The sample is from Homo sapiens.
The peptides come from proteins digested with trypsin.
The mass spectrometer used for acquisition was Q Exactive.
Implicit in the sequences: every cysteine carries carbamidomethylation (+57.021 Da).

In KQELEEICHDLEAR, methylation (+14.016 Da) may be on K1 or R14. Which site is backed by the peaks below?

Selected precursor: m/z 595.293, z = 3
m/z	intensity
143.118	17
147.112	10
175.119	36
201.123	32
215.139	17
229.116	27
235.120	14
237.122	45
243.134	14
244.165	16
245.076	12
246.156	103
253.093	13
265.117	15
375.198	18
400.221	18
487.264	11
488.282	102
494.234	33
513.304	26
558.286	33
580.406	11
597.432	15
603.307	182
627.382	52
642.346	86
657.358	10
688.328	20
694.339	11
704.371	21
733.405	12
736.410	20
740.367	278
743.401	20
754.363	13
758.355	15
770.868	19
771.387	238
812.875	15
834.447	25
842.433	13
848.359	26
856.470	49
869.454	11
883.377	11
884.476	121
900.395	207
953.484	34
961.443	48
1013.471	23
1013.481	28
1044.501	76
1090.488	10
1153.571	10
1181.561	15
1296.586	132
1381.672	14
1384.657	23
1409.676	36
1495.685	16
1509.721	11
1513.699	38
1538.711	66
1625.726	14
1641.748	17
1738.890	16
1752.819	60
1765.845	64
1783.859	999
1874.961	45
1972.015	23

Take y6 at 740.367, b6 at 771.387 and y7 at 900.395: this evidence fits K1 and not R14. It is on K1, making the peptide K[Methyl]QELEEICHDLEAR.

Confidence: 90%
Interpreted peaks: y1 175.12; y2 246.16; y3 375.20; y4 488.28; y5 603.31; y6 740.37; y7 900.40; y8 1013.48; y11 1384.66; y12 1513.70; y13 1641.75; b3 400.22; b4 513.30; b5 642.35; b6 771.39; b7 884.48; b8 1044.50; b9 1181.56; b10 1296.59; b11 1409.68; b12 1538.71; y7-NH3 883.38; y12-H2O 1495.69; b6-NH3 754.36; a7 856.47; a9 1153.57; a11 1381.67; p 1783.86; int DL-CO 201.12; int EL-CO 215.14; int DL 229.12; int EL 243.13; int HD 253.09